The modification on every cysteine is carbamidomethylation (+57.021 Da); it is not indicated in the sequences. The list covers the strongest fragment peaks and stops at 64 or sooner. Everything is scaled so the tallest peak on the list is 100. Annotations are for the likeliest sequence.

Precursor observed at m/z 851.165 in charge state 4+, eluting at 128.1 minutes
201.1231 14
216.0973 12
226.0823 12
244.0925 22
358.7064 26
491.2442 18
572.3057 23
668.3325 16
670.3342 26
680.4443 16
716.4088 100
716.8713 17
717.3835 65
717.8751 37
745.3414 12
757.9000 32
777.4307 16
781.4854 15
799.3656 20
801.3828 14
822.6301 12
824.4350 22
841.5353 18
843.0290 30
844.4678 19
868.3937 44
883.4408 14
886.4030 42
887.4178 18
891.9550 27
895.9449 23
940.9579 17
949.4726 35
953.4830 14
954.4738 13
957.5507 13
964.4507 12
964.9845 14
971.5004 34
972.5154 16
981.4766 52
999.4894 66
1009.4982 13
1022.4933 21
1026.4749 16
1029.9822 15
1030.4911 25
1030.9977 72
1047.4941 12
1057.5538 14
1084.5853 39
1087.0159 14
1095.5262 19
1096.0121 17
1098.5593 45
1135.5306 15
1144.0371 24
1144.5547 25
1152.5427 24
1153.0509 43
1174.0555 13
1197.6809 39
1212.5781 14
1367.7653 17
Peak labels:
668.3325  y6
824.4350  y7 +R
971.5004  y8 +F
1084.5853  y9 +L
1197.6809  y10 +I
1367.7653  y12 +GI
777.4307  y14^2 +GE
891.9550  y16^2 +DN
949.4726  y17^2 +D
1030.9977  y18^2 +Y
1095.5262  y19^2 +E
1152.5427  y20^2 +N
670.3342  b6
799.3656  b7 +E
886.4030  b8 +S
999.4894  b9 +L
1098.5593  b10 +V
1212.5781  b11 +N
216.0973  y2-18
953.4830  y8-18
954.4738  y8-17
883.4408  y16-17^2
940.9579  y17-17^2
1022.4933  y18-17^2
1087.0159  y19-17^2
1144.0371  y20-17^2
868.3937  b8-18
981.4766  b9-18
491.2442  b9-18^2
201.1231  SL internal
226.0823  NE-18 internal
244.0925  NE internal
1153.0509  y20^2+i
Ranking: {"FAHTNVESLVNEYDDNGEGIILFRPSHLTN": "firm, 99%"}
Elemental formula: C150H225N41O50 | Backbone bonds with an ion: 16 of 29 | Taxon: Homo sapiens | Precursor neutral mass: 3400.631 Da | Residues whose order the peaks leave open: F1-V6, D15-N16, G17-E18, G19-I20, P25-N30

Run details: Sample source (organism): Homo sapiens. Fragmentation | HCD.